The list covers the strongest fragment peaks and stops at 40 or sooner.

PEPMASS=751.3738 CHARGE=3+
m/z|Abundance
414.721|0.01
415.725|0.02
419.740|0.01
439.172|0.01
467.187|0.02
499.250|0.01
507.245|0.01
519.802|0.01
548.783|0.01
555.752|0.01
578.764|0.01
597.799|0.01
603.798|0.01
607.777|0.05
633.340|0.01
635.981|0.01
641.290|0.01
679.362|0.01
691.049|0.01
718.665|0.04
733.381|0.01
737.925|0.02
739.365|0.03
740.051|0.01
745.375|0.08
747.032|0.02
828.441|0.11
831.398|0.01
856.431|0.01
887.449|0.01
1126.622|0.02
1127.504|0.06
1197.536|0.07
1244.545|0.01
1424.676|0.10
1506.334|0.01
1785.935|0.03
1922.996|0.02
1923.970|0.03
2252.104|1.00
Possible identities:
1) EAEHHC(+57.02)LLHSPIPVTC(+57.02)PVR, 90%
Mods: carbamidomethylation on C6 and carbamidomethylation on C16 | Formula: C97H154N30O28S2 | Calculated monoisotopic mass: 2251.0990 Da | Source protein: Palmitoyl-protein thioesterase ABHD10, mitochondrial (Abhd10, Q6PE15)
Peaks accounted for:
414.721: y7^2
467.187: b4
519.802: y9^2
607.777: b10^2
679.362: y12-H2O^2
745.375: prec-H2O^3
828.441: y7
1127.504: b9
1424.676: b12
1785.935: y15
1922.996: y16
2252.104: prec

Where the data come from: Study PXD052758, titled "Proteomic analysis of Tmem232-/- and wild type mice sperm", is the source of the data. The sample was prepared from Mus musculus. Sample conditions: material: sperm from caudal epididymis; time: 8 weeks old; multiplexed genotypes: Tmem232 knockout and wild type. Protein cleavage by trypsin. Recorded on timsTOF Pro. The software merged each recognised isotope cluster into one peak at charge 1.